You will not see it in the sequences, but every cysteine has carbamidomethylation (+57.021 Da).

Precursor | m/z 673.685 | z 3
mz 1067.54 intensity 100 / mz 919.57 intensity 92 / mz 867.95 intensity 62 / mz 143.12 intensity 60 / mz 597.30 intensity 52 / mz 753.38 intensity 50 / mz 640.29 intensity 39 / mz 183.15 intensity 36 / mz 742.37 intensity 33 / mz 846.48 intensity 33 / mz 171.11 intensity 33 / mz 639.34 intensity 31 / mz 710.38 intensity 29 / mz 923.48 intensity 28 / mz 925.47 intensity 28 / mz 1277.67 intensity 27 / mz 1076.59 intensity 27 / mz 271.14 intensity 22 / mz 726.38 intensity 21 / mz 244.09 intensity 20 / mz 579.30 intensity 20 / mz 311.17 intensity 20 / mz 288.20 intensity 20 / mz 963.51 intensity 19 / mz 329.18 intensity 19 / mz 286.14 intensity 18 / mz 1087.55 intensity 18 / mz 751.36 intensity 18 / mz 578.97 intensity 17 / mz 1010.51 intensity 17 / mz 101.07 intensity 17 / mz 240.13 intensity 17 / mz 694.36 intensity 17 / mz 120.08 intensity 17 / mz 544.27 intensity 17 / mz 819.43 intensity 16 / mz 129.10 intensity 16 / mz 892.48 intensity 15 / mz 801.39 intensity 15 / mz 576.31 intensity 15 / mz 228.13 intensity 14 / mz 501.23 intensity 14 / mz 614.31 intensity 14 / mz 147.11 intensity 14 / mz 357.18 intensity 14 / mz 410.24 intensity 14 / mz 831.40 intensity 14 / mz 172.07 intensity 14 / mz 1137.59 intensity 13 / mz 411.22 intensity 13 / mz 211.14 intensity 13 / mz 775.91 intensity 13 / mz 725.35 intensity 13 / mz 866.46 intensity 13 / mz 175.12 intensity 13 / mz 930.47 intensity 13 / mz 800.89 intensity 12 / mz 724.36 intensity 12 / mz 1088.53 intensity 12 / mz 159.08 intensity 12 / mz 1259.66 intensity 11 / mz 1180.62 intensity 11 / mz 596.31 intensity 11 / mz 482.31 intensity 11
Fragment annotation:
  147.11 y1 +K
  411.22 y3 +TY
  640.29 y5 +ND
  753.38 y6 +I
  866.46 y7 +L
  923.48 y8 +G
  1010.51 y9 +S
  1067.54 y10 +G
  1180.62 y11 +L
  1277.67 y12 +P
  639.34 y12++
  159.08 b2 +GT
  501.23 b5 +VNE
  614.31 b6 +I
  742.37 b7 +Q
  129.10 y1-H2O
  1259.66 y12-H2O
  694.36 y13-H2O++
  240.13 b3-H2O
  596.31 b6-H2O
  724.36 b7-H2O
  725.35 b7-NH3
  357.18 internal-NEI
  101.07 imm. Q
Candidates, best first:
1) GTVNEIQPLGSGLINDTYK	confident, 99%
Modified residues: none; Monoisotopic mass: 2018.0320 Da; Bonds covered: 13 of 18; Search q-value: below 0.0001; Measured neutral mass: 2018.033 Da; Residues whose order the peaks leave open: G1-T2, V3-E5, N15-D16, T17-Y18
Likely interfering peptide: AVDPSVADKANELISTYAR (3+, m/z 674.01): b2 171.11, y1 175.12, b3 286.14, y5 597.30, y6 710.38, y10 1137.59

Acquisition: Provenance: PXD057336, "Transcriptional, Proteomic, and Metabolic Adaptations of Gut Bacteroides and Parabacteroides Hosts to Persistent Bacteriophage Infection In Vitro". Peptides were produced with trypsin as the protease. Which instrument and fragmentation? Orbitrap Exploris 480 and HCD.